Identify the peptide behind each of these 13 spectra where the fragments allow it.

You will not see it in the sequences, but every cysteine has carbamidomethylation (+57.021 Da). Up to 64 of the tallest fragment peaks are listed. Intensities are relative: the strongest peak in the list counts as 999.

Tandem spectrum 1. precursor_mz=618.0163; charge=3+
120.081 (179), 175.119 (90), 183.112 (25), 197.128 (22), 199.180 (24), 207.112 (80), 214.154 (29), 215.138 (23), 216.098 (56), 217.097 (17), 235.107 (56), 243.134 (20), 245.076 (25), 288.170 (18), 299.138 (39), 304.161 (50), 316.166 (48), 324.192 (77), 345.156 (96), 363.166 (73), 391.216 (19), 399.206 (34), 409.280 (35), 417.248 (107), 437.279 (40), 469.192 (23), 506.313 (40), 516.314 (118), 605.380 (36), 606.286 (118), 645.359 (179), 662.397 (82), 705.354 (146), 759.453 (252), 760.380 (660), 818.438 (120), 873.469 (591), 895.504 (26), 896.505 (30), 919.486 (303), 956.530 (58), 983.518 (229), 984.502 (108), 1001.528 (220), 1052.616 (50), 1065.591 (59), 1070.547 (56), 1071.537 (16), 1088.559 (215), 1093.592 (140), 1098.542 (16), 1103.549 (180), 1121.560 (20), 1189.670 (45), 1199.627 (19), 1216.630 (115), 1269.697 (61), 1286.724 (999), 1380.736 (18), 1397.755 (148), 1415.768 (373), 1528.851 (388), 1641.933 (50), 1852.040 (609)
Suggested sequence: [Gln->pyro-Glu]-QVIIEPHRHPGVFIAR - 0.99
Neutral mass: 1851.027 Da
Assigned peaks:
120.081 179 immonium F
175.119 90 y1
183.112 25 a2
197.128 22 ?
199.180 24 ?
207.112 80 ?
214.154 29 ?
215.138 23 IE-CO internal
216.098 56 ?
217.097 17 ?
235.107 56 ?
243.134 20 IE internal
245.076 25 ?
288.170 18 ?
299.138 39 ?
304.161 50 ?
316.166 48 ?
324.192 77 b3
345.156 96 ?
363.166 73 ?
391.216 19 ?
399.206 34 ?
409.280 35 a4
417.248 107 GVFI internal
437.279 40 b4
469.192 23 ?
506.313 40 y4
516.314 118 ?
605.380 36 y5
606.286 118 ?
645.359 179 b6-H2O
662.397 82 y6
705.354 146 ?
759.453 252 y7
760.380 660 ?
818.438 120 ?
873.469 591 ?
895.504 26 ?
896.505 30 y8
919.486 303 ?
956.530 58 b8
983.518 229 ?
984.502 108 ?
1001.528 220 ?
1052.616 50 y9
1065.591 59 a9
1070.547 56 ?
1071.537 16 ?
1088.559 215 ?
1093.592 140 b9
1098.542 16 ?
1103.549 180 ?
1121.560 20 ?
1189.670 45 y10
1199.627 19 ?
1216.630 115 ?
1269.697 61 y11-NH3
1286.724 999 y11
1380.736 18 ?
1397.755 148 y12-H2O
1415.768 373 y12
1528.851 388 y13
1641.933 50 y14
1852.040 609 p

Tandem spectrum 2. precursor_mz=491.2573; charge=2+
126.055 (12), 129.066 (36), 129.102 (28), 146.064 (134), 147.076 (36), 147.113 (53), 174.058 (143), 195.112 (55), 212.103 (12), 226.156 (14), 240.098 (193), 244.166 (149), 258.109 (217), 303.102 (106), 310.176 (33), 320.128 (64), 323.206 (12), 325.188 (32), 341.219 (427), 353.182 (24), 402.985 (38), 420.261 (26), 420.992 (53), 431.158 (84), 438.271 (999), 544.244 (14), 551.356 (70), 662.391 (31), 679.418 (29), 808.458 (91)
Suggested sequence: [Acetyl]-MEQIPPPK - 0.99
Neutral mass: 980.500 Da
Assigned peaks:
126.055 12 ?
129.066 36 ?
129.102 28 y1-H2O
146.064 134 a1
147.076 36 ?
147.113 53 y1
174.058 143 b1
195.112 55 PP internal
212.103 12 ?
226.156 14 y2-H2O
240.098 193 EQ-H2O internal
244.166 149 y2
258.109 217 EQ internal
303.102 106 b2
310.176 33 ?
320.128 64 ?
323.206 12 y3-H2O
325.188 32 ?
341.219 427 y3
353.182 24 ?
402.985 38 ?
420.261 26 y4-H2O
420.992 53 ?
431.158 84 b3
438.271 999 y4
544.244 14 b4
551.356 70 y5
662.391 31 y6-NH3
679.418 29 y6
808.458 91 y7

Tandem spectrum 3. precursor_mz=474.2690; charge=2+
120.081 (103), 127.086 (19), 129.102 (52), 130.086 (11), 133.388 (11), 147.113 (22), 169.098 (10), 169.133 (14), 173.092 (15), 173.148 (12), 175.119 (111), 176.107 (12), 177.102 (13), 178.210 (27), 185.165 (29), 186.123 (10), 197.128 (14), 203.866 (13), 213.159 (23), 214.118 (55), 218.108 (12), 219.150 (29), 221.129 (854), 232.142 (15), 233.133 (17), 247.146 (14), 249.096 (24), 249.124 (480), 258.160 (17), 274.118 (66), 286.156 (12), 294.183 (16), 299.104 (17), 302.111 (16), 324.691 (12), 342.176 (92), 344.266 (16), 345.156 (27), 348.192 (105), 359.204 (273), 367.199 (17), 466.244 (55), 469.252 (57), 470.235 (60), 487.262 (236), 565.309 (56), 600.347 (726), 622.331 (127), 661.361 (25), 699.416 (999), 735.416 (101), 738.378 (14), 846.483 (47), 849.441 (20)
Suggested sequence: TFVLQPSR - 0.99
Neutral mass: 946.523 Da
Assigned peaks:
120.081 103 immonium F
127.086 19 ?
129.102 52 ?
130.086 11 ?
133.388 11 ?
147.113 22 ?
169.098 10 ?
169.133 14 ?
173.092 15 ?
173.148 12 ?
175.119 111 y1
176.107 12 ?
177.102 13 ?
178.210 27 ?
185.165 29 VL-CO internal
186.123 10 ?
197.128 14 ?
203.866 13 ?
213.159 23 VL internal
214.118 55 ?
218.108 12 ?
219.150 29 FV-CO internal
221.129 854 a2
232.142 15 ?
233.133 17 ?
247.146 14 FV internal
249.096 24 ?
249.124 480 b2
258.160 17 ?
274.118 66 ?
286.156 12 ?
294.183 16 ?
299.104 17 ?
302.111 16 ?
324.691 12 ?
342.176 92 y3-NH3
344.266 16 ?
345.156 27 ?
348.192 105 b3
359.204 273 y3
367.199 17 ?
466.244 55 ?
469.252 57 y4-H2O
470.235 60 y4-NH3
487.262 236 y4
565.309 56 ?
600.347 726 y5
622.331 127 ?
661.361 25 ?
699.416 999 y6
735.416 101 ?
738.378 14 ?
846.483 47 y7
849.441 20 ?

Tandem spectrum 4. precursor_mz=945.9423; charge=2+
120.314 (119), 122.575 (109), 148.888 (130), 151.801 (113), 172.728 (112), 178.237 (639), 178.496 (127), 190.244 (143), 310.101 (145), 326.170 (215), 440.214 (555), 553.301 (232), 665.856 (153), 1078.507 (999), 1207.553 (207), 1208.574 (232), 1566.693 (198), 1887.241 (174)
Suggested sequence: DPLNLMEPLDNAEYEK - 0.90
From protein: RNA methyltransferase (LOC113501483, A0A7E5WCT1)
Neutral mass: 1889.870 Da
Assigned peaks:
120.314 119 ?
122.575 109 ?
148.888 130 ?
151.801 113 ?
172.728 112 ?
178.237 639 ?
178.496 127 ?
190.244 143 ?
310.101 145 ?
326.170 215 b3
440.214 555 b4
553.301 232 b5
665.856 153 ?
1078.507 999 y9
1207.553 207 y10
1208.574 232 ?
1566.693 198 ?
1887.241 174 ?

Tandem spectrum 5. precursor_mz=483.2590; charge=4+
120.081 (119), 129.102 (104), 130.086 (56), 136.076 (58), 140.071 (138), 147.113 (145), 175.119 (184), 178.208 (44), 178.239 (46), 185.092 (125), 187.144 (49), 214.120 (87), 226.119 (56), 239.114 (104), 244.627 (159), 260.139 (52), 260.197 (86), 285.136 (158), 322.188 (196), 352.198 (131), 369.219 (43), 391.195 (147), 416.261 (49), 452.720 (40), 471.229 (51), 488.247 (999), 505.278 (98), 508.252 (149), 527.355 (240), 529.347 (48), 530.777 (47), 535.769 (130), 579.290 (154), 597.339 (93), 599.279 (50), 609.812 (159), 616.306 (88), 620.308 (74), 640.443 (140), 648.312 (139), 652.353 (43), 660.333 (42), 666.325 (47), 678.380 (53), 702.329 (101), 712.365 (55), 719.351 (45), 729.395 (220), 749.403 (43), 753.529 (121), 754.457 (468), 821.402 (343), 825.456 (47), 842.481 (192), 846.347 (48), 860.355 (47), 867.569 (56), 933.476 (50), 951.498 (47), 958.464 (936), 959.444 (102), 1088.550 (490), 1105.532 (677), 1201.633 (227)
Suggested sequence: ALHADASALTHILQPSER - 0.99
From protein: Dynactin subunit 1 (LOC113492373, A0A7E5VBP3)
Neutral mass: 1929.007 Da
Assigned peaks:
120.081 119 ?
129.102 104 ?
130.086 56 ?
136.076 58 ?
140.071 138 ?
147.113 145 ?
175.119 184 y1
178.208 44 ?
178.239 46 ?
185.092 125 PS internal
187.144 49 ?
214.120 87 ?
226.119 56 QP internal
239.114 104 TH internal
244.627 159 y4 2+
260.139 52 ?
260.197 86 ?
285.136 158 ?
322.188 196 b3
352.198 131 LTH internal
369.219 43 ?
391.195 147 y3
416.261 49 ?
452.720 40 ?
471.229 51 ?
488.247 999 y4
505.278 98 ?
508.252 149 b5
527.355 240 ?
529.347 48 ?
530.777 47 ?
535.769 130 b11-H2O 2+
579.290 154 b6
597.339 93 y10 2+
599.279 50 y5-NH3
609.812 159 ?
616.306 88 y5
620.308 74 ?
640.443 140 ?
648.312 139 b7-H2O
652.353 43 ?
660.333 42 ?
666.325 47 b7
678.380 53 ?
702.329 101 ?
712.365 55 y6-NH3
719.351 45 b8-H2O
729.395 220 y6
749.403 43 ?
753.529 121 ?
754.457 468 ?
821.402 343 ?
825.456 47 y7-NH3
842.481 192 y7
846.347 48 ?
860.355 47 ?
867.569 56 ?
933.476 50 b10-H2O
951.498 47 b10
958.464 936 ?
959.444 102 ?
1088.550 490 b11
1105.532 677 ?
1201.633 227 b12

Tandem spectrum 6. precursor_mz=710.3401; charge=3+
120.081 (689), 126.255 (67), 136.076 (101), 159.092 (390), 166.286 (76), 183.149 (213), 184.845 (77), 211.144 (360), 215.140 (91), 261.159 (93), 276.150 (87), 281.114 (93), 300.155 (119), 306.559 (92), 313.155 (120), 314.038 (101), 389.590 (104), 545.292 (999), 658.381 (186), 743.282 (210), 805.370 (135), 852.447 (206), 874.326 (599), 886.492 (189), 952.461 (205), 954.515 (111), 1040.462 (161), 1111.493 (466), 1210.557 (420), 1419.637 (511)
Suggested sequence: [Gln->pyro-Glu]-QFHMTDMLNAADIIPSDVK - 0.90
From protein: Ribonuclease Oy (LOC113497283, A0A7E5VW61)
Neutral mass: 2127.998 Da
Assigned peaks:
120.081 689 immonium F
126.255 67 ?
136.076 101 ?
159.092 390 ?
166.286 76 ?
183.149 213 ?
184.845 77 ?
211.144 360 ?
215.140 91 ?
261.159 93 ?
276.150 87 ?
281.114 93 ?
300.155 119 ADI internal
306.559 92 ?
313.155 120 ?
314.038 101 ?
389.590 104 ?
545.292 999 y5
658.381 186 y6
743.282 210 b6
805.370 135 ?
852.447 206 ?
874.326 599 b7
886.492 189 y8
952.461 205 ?
954.515 111 ?
1040.462 161 ?
1111.493 466 ?
1210.557 420 ?
1419.637 511 ?

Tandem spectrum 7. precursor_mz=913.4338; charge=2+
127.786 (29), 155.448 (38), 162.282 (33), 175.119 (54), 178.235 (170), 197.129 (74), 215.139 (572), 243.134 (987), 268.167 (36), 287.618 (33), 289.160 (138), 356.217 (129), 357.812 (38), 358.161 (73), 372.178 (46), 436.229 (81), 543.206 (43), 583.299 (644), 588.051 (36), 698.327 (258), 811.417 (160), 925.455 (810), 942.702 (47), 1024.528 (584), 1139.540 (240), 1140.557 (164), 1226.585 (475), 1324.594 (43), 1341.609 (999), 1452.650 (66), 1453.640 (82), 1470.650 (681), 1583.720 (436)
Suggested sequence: IELEDSDVNLDFFNR - 0.99
From protein: Codanin-1 (LOC113502263, A0A7E5WFS9)
Neutral mass: 1824.853 Da
Assigned peaks:
127.786 29 ?
155.448 38 ?
162.282 33 ?
175.119 54 y1
178.235 170 ?
197.129 74 ?
215.139 572 a2
243.134 987 b2
268.167 36 ?
287.618 33 ?
289.160 138 y2
356.217 129 b3
357.812 38 ?
358.161 73 LED internal
372.178 46 ELE internal
436.229 81 y3
543.206 43 ?
583.299 644 y4
588.051 36 ?
698.327 258 y5
811.417 160 y6
925.455 810 y7
942.702 47 ?
1024.528 584 y8
1139.540 240 y9
1140.557 164 ?
1226.585 475 y10
1324.594 43 y11-NH3
1341.609 999 y11
1452.650 66 y12-H2O
1453.640 82 y12-NH3
1470.650 681 y12
1583.720 436 y13

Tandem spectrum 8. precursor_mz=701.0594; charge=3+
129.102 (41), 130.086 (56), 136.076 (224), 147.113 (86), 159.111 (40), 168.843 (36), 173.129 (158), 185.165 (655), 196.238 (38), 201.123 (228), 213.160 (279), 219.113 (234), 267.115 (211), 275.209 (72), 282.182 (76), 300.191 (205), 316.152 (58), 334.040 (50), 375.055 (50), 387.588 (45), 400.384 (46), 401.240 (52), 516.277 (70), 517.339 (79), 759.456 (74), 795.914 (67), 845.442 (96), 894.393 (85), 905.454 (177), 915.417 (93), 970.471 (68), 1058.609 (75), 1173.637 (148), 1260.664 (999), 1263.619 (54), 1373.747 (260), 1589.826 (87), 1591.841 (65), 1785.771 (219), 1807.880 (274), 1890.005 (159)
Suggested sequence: VISLVDTLSDDALLEIEKK - 0.99
From protein: Fatty acyl-CoA reductase (LOC113498612, A0A7E5W1K5)
Neutral mass: 2100.156 Da
Assigned peaks:
129.102 41 y1-H2O
130.086 56 y1-NH3
136.076 224 ?
147.113 86 y1
159.111 40 ?
168.843 36 ?
173.129 158 IS-CO internal
185.165 655 a2
196.238 38 ?
201.123 228 IS internal
213.160 279 b2
219.113 234 ?
267.115 211 ?
275.209 72 y2
282.182 76 b3-H2O
300.191 205 b3
316.152 58 VDT internal
334.040 50 ?
375.055 50 ?
387.588 45 ?
400.384 46 ?
401.240 52 ?
516.277 70 ?
517.339 79 y4
759.456 74 y6
795.914 67 ?
845.442 96 ?
894.393 85 ?
905.454 177 ?
915.417 93 ?
970.471 68 ?
1058.609 75 y9
1173.637 148 y10
1260.664 999 y11
1263.619 54 ?
1373.747 260 y12
1589.826 87 y14
1591.841 65 ?
1785.771 219 ?
1807.880 274 ?
1890.005 159 ?

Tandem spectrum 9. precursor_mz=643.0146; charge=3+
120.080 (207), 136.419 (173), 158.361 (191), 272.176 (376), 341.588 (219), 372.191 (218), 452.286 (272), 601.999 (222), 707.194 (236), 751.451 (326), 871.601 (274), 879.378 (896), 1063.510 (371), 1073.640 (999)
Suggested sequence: WIPAVALLALDSDSQTAR - 0.60
Neutral mass: 1926.022 Da
Assigned peaks:
120.080 207 ?
136.419 173 ?
158.361 191 ?
272.176 376 a2
341.588 219 ?
372.191 218 ?
452.286 272 PAVAL internal
601.999 222 ?
707.194 236 ?
751.451 326 b7
871.601 274 ?
879.378 896 y8
1063.510 371 y10
1073.640 999 ?

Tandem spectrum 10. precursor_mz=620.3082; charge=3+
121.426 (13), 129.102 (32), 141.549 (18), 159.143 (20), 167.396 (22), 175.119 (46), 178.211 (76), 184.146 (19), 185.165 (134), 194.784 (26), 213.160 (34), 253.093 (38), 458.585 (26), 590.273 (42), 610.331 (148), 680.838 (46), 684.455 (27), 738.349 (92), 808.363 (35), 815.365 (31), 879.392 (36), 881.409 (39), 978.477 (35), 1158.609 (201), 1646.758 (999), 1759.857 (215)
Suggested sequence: VLGNDSDQRGSLVMPDR - 0.90
Neutral mass: 1857.903 Da
Assigned peaks:
121.426 13 ?
129.102 32 ?
141.549 18 ?
159.143 20 ?
167.396 22 ?
175.119 46 y1
178.211 76 ?
184.146 19 ?
185.165 134 a2
194.784 26 ?
213.160 34 b2
253.093 38 ?
458.585 26 ?
590.273 42 ?
610.331 148 ?
680.838 46 y12 2+
684.455 27 ?
738.349 92 y13 2+
808.363 35 ?
815.365 31 y15-NH3 2+
879.392 36 ?
881.409 39 ?
978.477 35 ?
1158.609 201 y10
1646.758 999 y15
1759.857 215 y16

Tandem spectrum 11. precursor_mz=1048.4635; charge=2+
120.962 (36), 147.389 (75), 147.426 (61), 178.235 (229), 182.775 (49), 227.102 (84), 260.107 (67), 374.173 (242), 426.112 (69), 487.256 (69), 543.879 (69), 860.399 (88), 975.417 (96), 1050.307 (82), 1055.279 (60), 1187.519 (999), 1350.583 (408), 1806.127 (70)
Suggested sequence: MQPEFLYPDDSHMASTAR - 0.90
Neutral mass: 2094.912 Da
Assigned peaks:
120.962 36 ?
147.389 75 ?
147.426 61 ?
178.235 229 ?
182.775 49 ?
227.102 84 PE internal
260.107 67 b2
374.173 242 PEF internal
426.112 69 ?
487.256 69 y5-H2O
543.879 69 ?
860.399 88 y8
975.417 96 ?
1050.307 82 ?
1055.279 60 ?
1187.519 999 y11
1350.583 408 y12
1806.127 70 ?

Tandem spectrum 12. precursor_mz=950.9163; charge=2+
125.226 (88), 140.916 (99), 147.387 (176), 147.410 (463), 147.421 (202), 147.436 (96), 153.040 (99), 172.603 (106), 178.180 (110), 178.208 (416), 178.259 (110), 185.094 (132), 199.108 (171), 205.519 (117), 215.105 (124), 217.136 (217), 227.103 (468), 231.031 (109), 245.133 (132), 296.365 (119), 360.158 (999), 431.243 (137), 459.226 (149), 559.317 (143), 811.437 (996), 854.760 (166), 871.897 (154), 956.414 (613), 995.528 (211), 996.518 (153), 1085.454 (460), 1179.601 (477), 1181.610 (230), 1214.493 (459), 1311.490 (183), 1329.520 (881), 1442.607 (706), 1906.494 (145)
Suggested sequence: MLDVIDEEGSSGSSMTSR - 0.90
Neutral mass: 1899.818 Da
Assigned peaks:
125.226 88 ?
140.916 99 ?
147.387 176 ?
147.410 463 ?
147.421 202 ?
147.436 96 ?
153.040 99 ?
172.603 106 ?
178.180 110 ?
178.208 416 ?
178.259 110 ?
185.094 132 ?
199.108 171 ?
205.519 117 ?
215.105 124 ?
217.136 217 a2
227.103 468 ?
231.031 109 ?
245.133 132 b2
296.365 119 ?
360.158 999 b3
431.243 137 ?
459.226 149 b4
559.317 143 ?
811.437 996 ?
854.760 166 ?
871.897 154 ?
956.414 613 y10
995.528 211 ?
996.518 153 ?
1085.454 460 y11
1179.601 477 ?
1181.610 230 ?
1214.493 459 y12
1311.490 183 ?
1329.520 881 y13
1442.607 706 y14
1906.494 145 ?

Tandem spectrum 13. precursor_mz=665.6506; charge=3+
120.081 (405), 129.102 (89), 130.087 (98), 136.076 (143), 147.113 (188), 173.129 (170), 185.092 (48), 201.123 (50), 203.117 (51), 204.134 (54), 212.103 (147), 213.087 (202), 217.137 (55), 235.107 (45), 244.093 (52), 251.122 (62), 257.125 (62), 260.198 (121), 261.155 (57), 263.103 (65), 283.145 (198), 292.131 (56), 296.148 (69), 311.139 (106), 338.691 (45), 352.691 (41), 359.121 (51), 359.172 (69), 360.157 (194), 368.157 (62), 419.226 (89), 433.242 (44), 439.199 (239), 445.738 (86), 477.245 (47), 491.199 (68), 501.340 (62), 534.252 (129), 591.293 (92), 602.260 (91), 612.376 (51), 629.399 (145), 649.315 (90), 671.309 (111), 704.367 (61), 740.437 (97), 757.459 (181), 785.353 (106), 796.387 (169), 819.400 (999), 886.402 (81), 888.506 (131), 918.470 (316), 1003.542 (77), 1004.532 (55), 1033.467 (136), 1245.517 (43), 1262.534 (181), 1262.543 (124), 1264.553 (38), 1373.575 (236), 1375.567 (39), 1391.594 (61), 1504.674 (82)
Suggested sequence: FYQYFNEDMQQQIIK - 0.99
Neutral mass: 1993.930 Da
Assigned peaks:
120.081 405 immonium F
129.102 89 y1-H2O
130.087 98 y1-NH3
136.076 143 immonium Y
147.113 188 y1
173.129 170 ?
185.092 48 ?
201.123 50 ?
203.117 51 ?
204.134 54 ?
212.103 147 ?
213.087 202 ?
217.137 55 ?
235.107 45 ?
244.093 52 ?
251.122 62 ?
257.125 62 ?
260.198 121 y2
261.155 57 ?
263.103 65 ?
283.145 198 a2
292.131 56 ?
296.148 69 ?
311.139 106 b2
338.691 45 ?
352.691 41 ?
359.121 51 NED internal
359.172 69 ?
360.157 194 ?
368.157 62 ?
419.226 89 ?
433.242 44 ?
439.199 239 b3
445.738 86 ?
477.245 47 ?
491.199 68 ?
501.340 62 y4
534.252 129 ?
591.293 92 ?
602.260 91 b4
612.376 51 y5-NH3
629.399 145 y5
649.315 90 ?
671.309 111 ?
704.367 61 ?
740.437 97 y6-NH3
757.459 181 y6
785.353 106 ?
796.387 169 ?
819.400 999 ?
886.402 81 ?
888.506 131 y7
918.470 316 ?
1003.542 77 ?
1004.532 55 ?
1033.467 136 ?
1245.517 43 ?
1262.534 181 ?
1262.543 124 ?
1264.553 38 ?
1373.575 236 ?
1375.567 39 ?
1391.594 61 ?
1504.674 82 ?

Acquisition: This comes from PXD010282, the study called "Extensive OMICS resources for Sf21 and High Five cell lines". The study's record names Spodoptera frugiperda and Trichoplusia ni. Protease: trypsin. Charge deconvolution was applied to those fragments whose charge was readable.